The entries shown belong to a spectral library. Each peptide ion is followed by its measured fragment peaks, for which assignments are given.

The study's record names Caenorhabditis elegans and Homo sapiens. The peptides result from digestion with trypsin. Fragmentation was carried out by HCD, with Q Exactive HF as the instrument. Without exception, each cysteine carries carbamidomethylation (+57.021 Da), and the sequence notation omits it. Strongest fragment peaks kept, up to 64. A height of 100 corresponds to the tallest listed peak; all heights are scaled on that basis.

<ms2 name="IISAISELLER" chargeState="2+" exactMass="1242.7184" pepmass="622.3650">
<masses>86.091 86.096 87.055 88.039 102.055 110.071 113.058 120.081 129.102 130.065 130.086 131.081 136.076 141.102 147.113 155.081 157.133 159.077 159.092 159.113 169.097 173.091 173.129 175.119 183.076 183.112 187.107 197.128 199.180 199.202 201.123 217.134 227.175 234.123 235.107 245.129 249.159 254.150 272.159 277.155 296.197 303.648 304.160 310.212 314.206 330.166 357.250 367.233 375.202 385.243 417.245 424.255 470.220 530.328 559.315 657.357 659.370 746.403 859.490 930.512 931.537 988.555 1017.556 1130.647</masses>
<heights>2 100 2 1 2 2 2 10 2 3 2 1 7 3 3 2 2 2 8 3 3 2 2 12 2 2 1 2 62 2 3 2 17 1 2 1 1 3 4 2 5 5 2 1 4 2 1 5 1 4 2 1 1 5 3 1 3 20 9 5 2 3 45 2</heights>
<assignment>"" "imm. L/I" "" "" "imm. E" "" "" "" "" "" "" "internal-SA-CO" "" "" "" "" "" "internal-SA" "" "" "" "" "internal-IS-CO" "y1" "" "internal-IS-H2O" "" "" "a2" "" "internal-IS" "" "b2" "" "" "" "" "internal-ISA-H2O" "internal-ISA" "" "b3-H2O" "" "y2" "" "b3" "internal-ISE" "a4" "b4-H2O" "" "b4" "y3" "" "" "y4" "" "" "y5" "y6" "y7" "" "" "" "y9" "y10"</assignment>
</ms2>
Chance of being right: 99%

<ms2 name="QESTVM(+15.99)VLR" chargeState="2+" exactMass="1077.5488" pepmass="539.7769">
<masses>84.044 84.081 86.096 101.071 102.055 110.071 116.070 120.080 129.065 129.102 130.086 133.043 136.075 143.081 147.112 153.065 158.092 173.128 175.119 181.096 183.149 193.097 195.076 199.107 204.135 212.102 213.086 226.082 227.102 230.113 237.123 240.098 241.080 244.092 260.105 265.117 288.203 294.144 303.663 312.192 339.166 340.187 364.164 379.209 387.271 393.139 411.151 431.234 463.232 470.307 534.306 562.303 569.377 633.375 643.317 670.424 686.325 722.331 732.363 740.367 757.456 797.358 814.384 821.453</masses>
<heights>50 15 71 43 16 12 7 10 8 21 10 12 51 8 16 6 7 9 40 6 6 9 11 27 13 22 11 16 100 12 97 17 13 13 7 11 11 8 10 16 9 16 29 13 12 9 14 13 21 18 23 15 14 7 15 7 25 14 7 53 28 10 25 9</heights>
<assignment>"imm. E-H2O" "" "imm. L/I" "a1" "imm. E" "" "" "" "" "" "" "" "" "" "" "" "y1-NH3" "" "y1" "" "" "" "" "" "" "" "" "" "" "a2" "" "b2-H2O" "b2-NH3" "" "" "" "y2" "" "" "" "" "" "" "" "y3" "" "" "" "" "y4-CH4SO" "y4" "" "y5-CH4SO" "y5" "" "y6-CH4SO" "" "" "" "" "y7-CH4SO" "" "" "y7"</assignment>
</ms2>
Chance of being right: 90%

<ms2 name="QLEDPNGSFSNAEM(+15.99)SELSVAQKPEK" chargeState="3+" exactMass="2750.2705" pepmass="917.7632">
<masses>196.144 197.128 199.070 200.102 212.102 214.154 225.122 226.331 240.132 242.149 243.132 245.077 257.160 258.145 269.122 276.152 303.638 330.167 353.181 354.164 364.115 371.187 373.207 423.187 445.192 458.572 468.205 469.196 501.303 629.343 667.344 695.331 698.329 700.399 799.472 886.508 887.499 999.581 1000.569 1016.479 1045.489 1101.540 1102.056 1102.540 1115.561 1125.041 1133.530 1142.533 1215.636 1224.552 1279.618 1427.702 1504.667 1763.820 1807.460 2100.525 2118.196</masses>
<heights>8 50 9 14 21 46 30 7 8 25 8 12 9 8 7 8 12 8 9 9 8 9 65 8 16 8 44 13 15 10 17 27 7 32 14 33 13 22 11 9 15 9 9 10 11 10 19 100 13 9 10 9 8 9 10 8 9</heights>
<assignment>"" "" "" "internal-AQ" "internal-PN" "a2" "b2-NH3" "" "" "b2" "internal-LE" "internal-ED" "internal-QK" "y2-H2O" "internal-PNG" "y2" "" "internal-SEL" "b3-H2O" "b3-NH3" "internal-EM(+15.99)S" "b3" "y3" "" "" "" "b4-H2O" "b4-NH3" "y4" "" "" "" "" "y6" "y7" "y8" "" "y9" "" "" "" "y21-CH4SO++" "" "" "" "y21-NH3++" "y21++" "" "y11" "" "" "" "" "y16" "" "" ""</assignment>
</ms2>
Chance of being right: 99%

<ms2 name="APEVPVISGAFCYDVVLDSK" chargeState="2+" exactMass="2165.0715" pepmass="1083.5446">
<masses>169.097 169.133 175.119 183.113 197.128 199.107 201.123 227.102 229.093 229.118 234.144 270.144 280.129 298.139 298.174 303.636 310.211 312.177 326.170 349.171 358.133 369.212 397.205 439.122 456.135 462.254 473.161 494.263 525.306 561.324 569.221 586.243 593.331 638.238 655.266 656.261 660.392 673.278 751.328 768.353 769.330 775.417 801.288 900.356 938.484 956.509 999.422 1098.513 1110.484 1112.508 1209.562 1245.580 1250.651 1267.675 1308.613 1316.617 1373.631 1380.756 1460.669 1536.729 1573.749 1580.881 1581.854 1769.876</masses>
<heights>31 21 4 10 31 5 5 31 8 11 21 6 11 100 7 6 12 40 30 9 6 39 31 5 7 14 15 4 6 14 4 4 6 7 8 4 7 4 5 5 5 6 4 6 6 7 5 10 9 4 6 9 4 69 5 4 12 12 21 4 11 8 5 32</heights>
<assignment>"b2" "internal-VP-CO" "" "internal-IS-H2O" "internal-VP" "internal-PE-CO" "internal-IS" "internal-PE" "" "internal-EV" "y2" "a3" "b3-H2O" "b3" "" "" "internal-PVI" "" "internal-PEV" "y3" "" "a4" "b4" "" "" "y4" "" "b5" "internal-PVISGA" "y5" "" "" "b6" "" "" "" "y6" "" "" "" "" "y7" "" "" "y8" "" "" "y9" "" "" "" "y10" "" "" "" "y11" "y12" "" "y13" "" "y14" "" "" "y16"</assignment>
</ms2>
Chance of being right: 99%